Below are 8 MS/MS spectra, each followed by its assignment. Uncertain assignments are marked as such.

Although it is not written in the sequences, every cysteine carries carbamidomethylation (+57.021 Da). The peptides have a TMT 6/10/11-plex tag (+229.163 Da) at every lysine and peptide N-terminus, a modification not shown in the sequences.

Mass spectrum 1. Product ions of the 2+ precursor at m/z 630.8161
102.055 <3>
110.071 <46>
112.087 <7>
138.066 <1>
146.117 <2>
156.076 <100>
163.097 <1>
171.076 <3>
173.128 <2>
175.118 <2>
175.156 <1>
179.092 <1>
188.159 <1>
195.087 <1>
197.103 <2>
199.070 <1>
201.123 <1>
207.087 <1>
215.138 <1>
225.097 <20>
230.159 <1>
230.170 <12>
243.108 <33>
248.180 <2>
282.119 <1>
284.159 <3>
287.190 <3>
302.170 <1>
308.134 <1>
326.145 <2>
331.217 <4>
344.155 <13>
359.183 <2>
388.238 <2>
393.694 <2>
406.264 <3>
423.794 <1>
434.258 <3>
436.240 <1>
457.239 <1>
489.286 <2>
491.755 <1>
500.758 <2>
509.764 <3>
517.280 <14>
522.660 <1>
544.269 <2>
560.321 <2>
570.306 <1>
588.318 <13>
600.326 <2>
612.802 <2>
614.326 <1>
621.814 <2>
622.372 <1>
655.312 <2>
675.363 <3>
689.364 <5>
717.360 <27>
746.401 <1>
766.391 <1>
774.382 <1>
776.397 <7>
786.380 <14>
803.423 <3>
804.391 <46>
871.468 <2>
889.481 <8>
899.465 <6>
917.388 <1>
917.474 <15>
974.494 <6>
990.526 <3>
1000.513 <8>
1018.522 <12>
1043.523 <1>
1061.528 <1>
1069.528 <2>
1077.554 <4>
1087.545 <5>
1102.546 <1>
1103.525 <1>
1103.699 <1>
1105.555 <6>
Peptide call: TGEAESITSH, confident
Mods: only the fixed ones | Share of listed intensity explained: 84% | Protein's organism: Nematostella vectensis | Precursor neutral mass: 1259.618 Da | Stretches of unproven order: none
What each peak is:
y1: 156.076
y2: 243.108
y3: 344.155
y4: 457.239
y5: 544.269
b1: 331.217
b2: 388.238
b3: 517.280
b4: 588.318
b5: 717.360
b6: 804.391
b7: 917.474
b8: 1018.522
b9: 1105.555
y1-H2O: 138.066
y2-H2O: 225.097
y3-H2O: 326.145
b4-H2O: 570.306
b6-H2O: 786.380
b7-H2O: 899.465
b8-H2O: 1000.513
b9-H2O: 1087.545
a3: 489.286
a4: 560.321
a5: 689.364
a6: 776.397
a7: 889.481
a8: 990.526
a9: 1077.554
prec-H2O++: 621.814
SI-CO internal: 173.128
SI internal: 201.123
IT internal: 215.138
SIT-H2O internal: 284.159
SIT internal: 302.170
imm. E: 102.055
imm. H: 110.071
intact tag: 230.170

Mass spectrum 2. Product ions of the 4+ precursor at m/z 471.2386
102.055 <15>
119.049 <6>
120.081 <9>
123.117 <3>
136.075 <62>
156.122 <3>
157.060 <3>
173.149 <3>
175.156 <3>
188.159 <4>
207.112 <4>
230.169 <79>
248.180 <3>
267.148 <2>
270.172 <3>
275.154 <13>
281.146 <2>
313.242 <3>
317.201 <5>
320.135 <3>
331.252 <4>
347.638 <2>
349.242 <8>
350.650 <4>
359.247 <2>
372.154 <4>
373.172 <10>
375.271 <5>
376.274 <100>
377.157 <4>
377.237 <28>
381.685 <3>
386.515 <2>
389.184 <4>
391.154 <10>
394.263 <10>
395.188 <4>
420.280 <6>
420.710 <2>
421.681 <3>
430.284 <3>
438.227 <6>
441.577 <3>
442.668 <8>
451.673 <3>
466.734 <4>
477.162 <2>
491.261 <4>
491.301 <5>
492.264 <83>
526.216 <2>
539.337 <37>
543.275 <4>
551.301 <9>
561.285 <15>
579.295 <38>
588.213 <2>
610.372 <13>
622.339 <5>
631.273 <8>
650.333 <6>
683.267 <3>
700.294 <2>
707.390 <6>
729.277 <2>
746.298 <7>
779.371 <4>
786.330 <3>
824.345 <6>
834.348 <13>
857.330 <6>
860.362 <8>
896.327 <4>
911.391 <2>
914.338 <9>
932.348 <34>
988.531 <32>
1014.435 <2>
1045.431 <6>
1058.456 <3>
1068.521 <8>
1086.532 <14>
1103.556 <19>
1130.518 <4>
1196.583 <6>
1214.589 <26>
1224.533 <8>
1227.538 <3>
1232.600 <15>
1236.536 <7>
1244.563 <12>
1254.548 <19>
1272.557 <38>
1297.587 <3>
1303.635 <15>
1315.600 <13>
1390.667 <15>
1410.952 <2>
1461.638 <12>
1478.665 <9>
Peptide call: FDSAEDLLNAYK + a calcium ion in place of two protons (+37.947 Da) (site open), fairly confident
Protein's organism: Nematostella vectensis | Precursor neutral mass: 1880.925 Da
What each peak is:
y1: 376.274
y2: 539.337
y2++: 270.172
y3: 610.372
y7: 1103.556
y8: 1232.600
y9: 1303.635
y10: 1390.667
b1: 377.237
b2: 492.264
b3: 579.295
b4: 650.333
b5: 779.371
b6: 932.348
b7: 1045.431
b9: 1272.557
y1-NH3: 359.247
y4-NH3: 707.390
y7-NH3: 1086.532
y7-H2O++: 543.275
y8-H2O: 1214.589
b3-H2O: 561.285
b6-H2O: 914.338
b9-H2O: 1254.548
a1: 349.242
a3: 551.301
a4: 622.339
a9: 1244.563
prec-H2O++++: 466.734
imm. E: 102.055
imm. F: 120.081
imm. Y: 136.075
intact tag: 230.169

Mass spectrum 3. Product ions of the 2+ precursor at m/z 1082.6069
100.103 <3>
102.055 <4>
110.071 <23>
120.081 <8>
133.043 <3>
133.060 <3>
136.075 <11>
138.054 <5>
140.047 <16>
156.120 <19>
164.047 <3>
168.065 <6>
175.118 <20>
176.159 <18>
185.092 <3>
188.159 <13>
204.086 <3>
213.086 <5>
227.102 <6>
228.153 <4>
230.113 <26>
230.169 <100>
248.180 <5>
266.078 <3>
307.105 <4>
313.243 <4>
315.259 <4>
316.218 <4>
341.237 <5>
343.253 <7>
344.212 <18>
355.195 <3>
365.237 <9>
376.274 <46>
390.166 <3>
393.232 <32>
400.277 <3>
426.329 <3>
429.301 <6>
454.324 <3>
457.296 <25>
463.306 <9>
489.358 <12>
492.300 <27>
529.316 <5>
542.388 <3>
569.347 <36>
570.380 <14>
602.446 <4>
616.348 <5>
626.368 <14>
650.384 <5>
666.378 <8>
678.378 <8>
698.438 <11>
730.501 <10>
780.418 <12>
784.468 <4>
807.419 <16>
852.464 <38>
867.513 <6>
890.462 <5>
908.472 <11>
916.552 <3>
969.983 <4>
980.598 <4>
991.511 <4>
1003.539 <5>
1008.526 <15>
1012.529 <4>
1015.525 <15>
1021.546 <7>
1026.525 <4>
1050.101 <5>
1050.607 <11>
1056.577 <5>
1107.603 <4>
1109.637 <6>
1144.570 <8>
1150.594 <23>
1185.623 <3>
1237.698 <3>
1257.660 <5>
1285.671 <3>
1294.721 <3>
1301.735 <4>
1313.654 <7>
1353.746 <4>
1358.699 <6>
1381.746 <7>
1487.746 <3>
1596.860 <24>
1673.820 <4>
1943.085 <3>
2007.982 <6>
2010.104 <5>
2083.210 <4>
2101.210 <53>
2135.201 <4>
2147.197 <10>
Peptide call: NLIQTGSM[+15.9949]EVDQIIK picked at isotope +1, leaning
Precursor neutral mass: 2163.199 Da (M+1 peak)
What each peak is:
y1: 376.274
y2: 489.358
y3: 602.446
y4: 730.501
b1: 344.212
b2: 457.296
b3: 570.380
b4: 698.438
a1: 316.218
a2: 429.301
a3: 542.388
prec-CH4SO++: 1050.101
imm. E: 102.055
intact tag: 230.169
prec-CH4SO++ isotope: 1050.607

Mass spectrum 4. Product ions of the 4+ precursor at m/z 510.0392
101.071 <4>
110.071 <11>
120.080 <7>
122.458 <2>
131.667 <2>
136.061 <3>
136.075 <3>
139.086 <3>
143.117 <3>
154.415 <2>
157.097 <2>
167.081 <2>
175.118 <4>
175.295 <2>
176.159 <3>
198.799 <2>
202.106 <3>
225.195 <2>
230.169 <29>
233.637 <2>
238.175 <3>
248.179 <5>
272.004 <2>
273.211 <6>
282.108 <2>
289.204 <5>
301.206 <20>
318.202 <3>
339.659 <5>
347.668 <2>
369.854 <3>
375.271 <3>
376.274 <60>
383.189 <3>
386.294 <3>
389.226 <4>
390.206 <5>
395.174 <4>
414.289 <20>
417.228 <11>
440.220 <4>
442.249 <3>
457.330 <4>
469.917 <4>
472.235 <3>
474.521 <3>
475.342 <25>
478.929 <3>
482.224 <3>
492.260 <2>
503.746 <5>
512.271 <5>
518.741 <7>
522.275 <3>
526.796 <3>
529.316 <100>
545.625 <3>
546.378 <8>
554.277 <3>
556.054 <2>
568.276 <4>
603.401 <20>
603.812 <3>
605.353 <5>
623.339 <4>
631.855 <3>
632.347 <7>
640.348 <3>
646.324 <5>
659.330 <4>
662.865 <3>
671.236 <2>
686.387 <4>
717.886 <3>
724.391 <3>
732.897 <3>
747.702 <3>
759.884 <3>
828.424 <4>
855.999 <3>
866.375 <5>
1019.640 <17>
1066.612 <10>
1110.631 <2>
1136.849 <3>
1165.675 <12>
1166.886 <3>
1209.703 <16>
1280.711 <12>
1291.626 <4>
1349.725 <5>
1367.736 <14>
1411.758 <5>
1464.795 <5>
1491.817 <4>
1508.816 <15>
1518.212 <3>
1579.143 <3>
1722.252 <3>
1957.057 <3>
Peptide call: no confident match
Precursor neutral mass: 2036.128 Da

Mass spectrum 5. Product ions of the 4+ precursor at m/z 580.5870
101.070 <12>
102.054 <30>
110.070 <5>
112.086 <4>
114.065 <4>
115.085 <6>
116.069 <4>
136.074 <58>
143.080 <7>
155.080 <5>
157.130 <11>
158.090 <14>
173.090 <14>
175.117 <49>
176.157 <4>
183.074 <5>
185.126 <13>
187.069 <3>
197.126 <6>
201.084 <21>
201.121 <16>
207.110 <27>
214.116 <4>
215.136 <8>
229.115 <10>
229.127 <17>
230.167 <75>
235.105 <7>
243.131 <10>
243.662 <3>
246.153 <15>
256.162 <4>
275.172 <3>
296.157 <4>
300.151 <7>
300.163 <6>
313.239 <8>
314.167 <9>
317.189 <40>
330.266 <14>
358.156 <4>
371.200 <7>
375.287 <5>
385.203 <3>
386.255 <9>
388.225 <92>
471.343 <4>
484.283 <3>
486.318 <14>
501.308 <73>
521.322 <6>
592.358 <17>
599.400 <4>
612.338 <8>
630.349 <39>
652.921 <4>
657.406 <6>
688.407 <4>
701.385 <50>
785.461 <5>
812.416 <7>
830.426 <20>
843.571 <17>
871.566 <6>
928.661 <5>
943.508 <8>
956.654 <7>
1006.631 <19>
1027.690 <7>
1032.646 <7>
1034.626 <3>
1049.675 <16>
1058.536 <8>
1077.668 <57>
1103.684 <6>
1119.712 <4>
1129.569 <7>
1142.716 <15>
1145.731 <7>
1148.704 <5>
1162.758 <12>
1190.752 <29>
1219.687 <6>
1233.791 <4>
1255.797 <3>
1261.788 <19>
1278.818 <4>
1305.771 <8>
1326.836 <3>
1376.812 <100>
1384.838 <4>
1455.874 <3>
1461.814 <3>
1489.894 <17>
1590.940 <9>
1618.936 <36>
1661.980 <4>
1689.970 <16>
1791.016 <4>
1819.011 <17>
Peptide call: W[+3.9949]VALDKNLSEAELNVR, doubtful
Precursor neutral mass: 2318.319 Da
What each peak is:
y1: 175.117
y3: 388.225
y4: 501.308
y5: 630.349
y6: 701.385
y7: 830.426
y1-NH3: 158.090
y3-NH3: 371.200
y4-NH3: 484.283
y5-H2O: 612.338
y7-H2O: 812.416
AEL-H2O internal: 296.157
ALD internal: 300.151
AEL internal: 314.167
ALDK internal: 657.406
imm. E: 102.054
imm. R-NH3: 112.086
intact tag: 230.167

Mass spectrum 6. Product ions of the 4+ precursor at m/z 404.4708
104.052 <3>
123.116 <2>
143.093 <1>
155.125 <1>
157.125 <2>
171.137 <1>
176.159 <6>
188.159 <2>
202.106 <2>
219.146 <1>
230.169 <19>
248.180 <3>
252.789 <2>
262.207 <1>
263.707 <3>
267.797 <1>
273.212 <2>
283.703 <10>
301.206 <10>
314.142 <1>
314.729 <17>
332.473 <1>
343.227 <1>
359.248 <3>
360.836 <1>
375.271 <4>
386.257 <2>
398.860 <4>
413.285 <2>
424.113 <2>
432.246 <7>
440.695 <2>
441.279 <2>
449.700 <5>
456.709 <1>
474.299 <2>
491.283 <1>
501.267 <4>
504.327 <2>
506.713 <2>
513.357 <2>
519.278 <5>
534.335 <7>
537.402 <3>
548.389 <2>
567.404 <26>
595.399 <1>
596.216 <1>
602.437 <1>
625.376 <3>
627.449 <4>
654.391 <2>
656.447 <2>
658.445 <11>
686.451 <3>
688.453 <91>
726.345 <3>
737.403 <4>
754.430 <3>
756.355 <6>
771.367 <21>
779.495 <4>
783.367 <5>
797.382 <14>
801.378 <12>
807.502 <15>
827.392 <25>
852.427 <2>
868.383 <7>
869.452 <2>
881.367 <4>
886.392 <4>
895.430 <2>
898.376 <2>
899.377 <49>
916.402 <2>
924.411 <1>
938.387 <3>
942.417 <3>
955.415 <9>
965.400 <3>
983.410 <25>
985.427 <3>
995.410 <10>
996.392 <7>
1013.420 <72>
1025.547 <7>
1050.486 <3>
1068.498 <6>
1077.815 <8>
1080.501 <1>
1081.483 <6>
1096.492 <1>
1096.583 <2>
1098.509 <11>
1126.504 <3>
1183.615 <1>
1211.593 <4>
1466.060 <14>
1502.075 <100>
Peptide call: AMSAGVDNLIK, carrying a calcium ion in place of two protons (+37.947 Da) at an undetermined site, fairly confident
Protein's organism: Nematostella vectensis | Precursor neutral mass: 1613.854 Da
What each peak is:
y3: 602.437
y5: 869.452
y7: 1025.547
y8: 1096.583
y9: 1183.615
b1: 301.206
b2: 432.246
b3: 519.278
b7: 899.377
b8: 1013.420
b9: 1126.504
y1-NH3: 359.248
y5-NH3: 852.427
b3-H2O: 501.267
b7-H2O: 881.367
b8-H2O: 995.410
b8-NH3: 996.392
a1: 273.212
a3: 491.283
a8: 985.427
a9: 1098.509
GVD[+37.9469]N internal: 424.113
imm. M: 104.052
intact tag: 230.169

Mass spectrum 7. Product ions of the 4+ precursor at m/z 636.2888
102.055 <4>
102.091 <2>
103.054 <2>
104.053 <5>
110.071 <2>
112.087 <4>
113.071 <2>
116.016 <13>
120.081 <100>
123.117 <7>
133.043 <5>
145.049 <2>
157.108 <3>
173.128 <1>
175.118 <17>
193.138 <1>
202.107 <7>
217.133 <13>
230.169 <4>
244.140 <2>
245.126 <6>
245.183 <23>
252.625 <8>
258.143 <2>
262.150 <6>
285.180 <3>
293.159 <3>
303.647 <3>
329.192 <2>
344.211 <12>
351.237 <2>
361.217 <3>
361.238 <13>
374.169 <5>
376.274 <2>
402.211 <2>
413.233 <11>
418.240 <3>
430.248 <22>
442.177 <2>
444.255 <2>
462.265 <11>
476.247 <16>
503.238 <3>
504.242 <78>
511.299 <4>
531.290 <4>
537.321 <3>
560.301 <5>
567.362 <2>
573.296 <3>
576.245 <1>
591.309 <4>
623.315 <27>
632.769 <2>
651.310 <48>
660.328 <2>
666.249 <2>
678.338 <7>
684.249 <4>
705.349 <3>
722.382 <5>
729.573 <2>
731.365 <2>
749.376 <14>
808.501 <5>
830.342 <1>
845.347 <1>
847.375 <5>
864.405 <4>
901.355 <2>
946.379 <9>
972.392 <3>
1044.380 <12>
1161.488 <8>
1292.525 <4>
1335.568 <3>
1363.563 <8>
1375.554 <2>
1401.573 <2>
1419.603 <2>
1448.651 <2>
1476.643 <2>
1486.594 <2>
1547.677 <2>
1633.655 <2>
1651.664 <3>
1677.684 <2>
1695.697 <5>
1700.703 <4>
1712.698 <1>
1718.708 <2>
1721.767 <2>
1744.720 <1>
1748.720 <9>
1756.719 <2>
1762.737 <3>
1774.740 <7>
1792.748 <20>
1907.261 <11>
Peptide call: NCFVPFEMAIAMDASETVSR + a potassium ion in place of a proton (+37.956 Da) (site open), fairly confident
Protein's organism: Nematostella vectensis | Precursor neutral mass: 2541.126 Da
What each peak is:
y1: 175.118
y2: 262.150
y3: 361.217
y4: 462.265
y5: 591.309
y6: 678.338
y7: 749.376
y8: 864.405
y15: 1695.697
y16: 1792.748
b1: 344.211
b2: 504.242
b3: 651.310
b7: 1161.488
b8: 1292.525
b9: 1363.563
b10: 1476.643
b11: 1547.677
y1-H2O: 157.108
y2-H2O: 244.140
y2-NH3: 245.126
y4-H2O: 444.255
y5-H2O: 573.296
y6-H2O: 660.328
y7-H2O: 731.365
y8-NH3: 847.375
y15-H2O: 1677.684
y16-H2O: 1774.740
a2: 476.247
a3: 623.315
a9: 1335.568
a10: 1448.651
imm. E: 102.055
imm. M: 104.053
imm. R-NH3: 112.087
imm. F: 120.081
imm. C(cam): 133.043
intact tag: 230.169

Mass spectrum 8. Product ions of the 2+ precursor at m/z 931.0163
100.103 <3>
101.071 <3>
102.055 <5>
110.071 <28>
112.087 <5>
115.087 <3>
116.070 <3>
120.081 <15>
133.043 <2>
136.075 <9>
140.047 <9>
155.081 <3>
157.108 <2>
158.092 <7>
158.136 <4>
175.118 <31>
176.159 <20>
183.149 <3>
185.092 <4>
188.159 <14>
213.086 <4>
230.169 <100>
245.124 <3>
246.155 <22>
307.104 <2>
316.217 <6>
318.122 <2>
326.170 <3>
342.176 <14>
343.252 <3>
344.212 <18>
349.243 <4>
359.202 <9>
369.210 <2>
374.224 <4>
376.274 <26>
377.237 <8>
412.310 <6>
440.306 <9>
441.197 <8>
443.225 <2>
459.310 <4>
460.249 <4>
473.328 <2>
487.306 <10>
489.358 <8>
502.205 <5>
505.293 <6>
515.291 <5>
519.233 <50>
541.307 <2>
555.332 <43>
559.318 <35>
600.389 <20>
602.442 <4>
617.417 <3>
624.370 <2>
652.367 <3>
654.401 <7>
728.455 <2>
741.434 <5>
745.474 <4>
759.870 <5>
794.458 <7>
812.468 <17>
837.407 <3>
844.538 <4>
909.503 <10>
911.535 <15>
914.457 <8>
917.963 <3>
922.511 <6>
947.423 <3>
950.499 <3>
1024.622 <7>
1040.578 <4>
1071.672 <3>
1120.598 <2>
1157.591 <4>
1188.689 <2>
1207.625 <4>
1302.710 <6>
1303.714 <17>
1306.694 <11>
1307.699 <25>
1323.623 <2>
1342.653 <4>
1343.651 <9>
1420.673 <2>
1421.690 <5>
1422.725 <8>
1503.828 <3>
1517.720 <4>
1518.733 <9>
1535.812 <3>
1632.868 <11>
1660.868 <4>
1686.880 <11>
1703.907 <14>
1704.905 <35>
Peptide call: PLDVSAVIYDVTPSR, confident
Mods: only the fixed ones | Share of listed intensity explained: 39% | Protein's organism: Nematostella vectensis | Precursor neutral mass: 1860.018 Da | Stretches of unproven order: P1-L2, Y9-D10, P13-S14
What each peak is:
y1: 175.118
y3: 359.202
y4: 460.249
y5: 559.318
y7: 837.407
y8: 950.499
y10: 1120.598
y11: 1207.625
y12: 1306.694
b2: 440.306
b3: 555.332
b4: 654.401
b5: 741.434
b6: 812.468
b7: 911.535
b8: 1024.622
b10: 1302.710
y1-H2O: 157.108
y1-NH3: 158.092
y2-NH3: 245.124
y3-NH3: 342.176
y4-NH3: 443.225
y5-H2O: 541.307
b6-H2O: 794.458
a2: 412.310
imm. R-NH3: 112.087
imm. Y: 136.075
intact tag: 230.169

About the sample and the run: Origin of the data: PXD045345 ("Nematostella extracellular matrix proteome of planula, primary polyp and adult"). Sample species: Nematostella vectensis. Digestion was done with trypsin. The mass spectrometer was Q Exactive.